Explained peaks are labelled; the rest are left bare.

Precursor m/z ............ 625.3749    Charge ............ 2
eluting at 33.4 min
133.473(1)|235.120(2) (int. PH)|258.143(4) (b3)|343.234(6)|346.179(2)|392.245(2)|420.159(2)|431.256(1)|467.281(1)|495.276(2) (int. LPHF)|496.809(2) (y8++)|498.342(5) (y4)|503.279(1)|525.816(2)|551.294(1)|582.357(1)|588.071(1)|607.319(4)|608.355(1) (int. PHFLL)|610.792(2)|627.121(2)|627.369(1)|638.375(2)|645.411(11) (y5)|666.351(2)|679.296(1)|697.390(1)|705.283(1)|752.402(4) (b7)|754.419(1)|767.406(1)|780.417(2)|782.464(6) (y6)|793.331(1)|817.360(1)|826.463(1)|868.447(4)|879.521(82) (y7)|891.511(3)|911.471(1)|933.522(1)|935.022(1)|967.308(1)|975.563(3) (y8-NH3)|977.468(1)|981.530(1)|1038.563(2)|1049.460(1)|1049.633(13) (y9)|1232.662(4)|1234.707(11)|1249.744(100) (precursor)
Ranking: {"SLGLPHFLLPR": 0.99}
PTMs: none | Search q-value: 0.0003 | Observed mass: 1248.735 Da | Residues whose order the peaks leave open: S1-L2, L8-R11

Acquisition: Taxon: Phytophthora nicotianae. The study asks which membrane proteins of Phytophthora parasitica zoospores could mediate environmental sensing, and whether they are polarized between flagella and cell body. Flagella and cell bodies were separated by vortexing, enriched for membrane proteins, gel-fractionated into bands and analysed by label-free LC-MS/MS in four biological replicates per fraction. Recorded for this sample: material: zoospore cell body membrane fraction; time: zoospore stage; medium: V8 liquid medium, then 2% water agar for 7 days, zoospores released in water; extract: membrane-enriched (Mem-PER), SDS-PAGE gel band in-gel tryptic digest. Protein cleavage by trypsin. The experiment used timsTOF Pro as its mass spectrometer.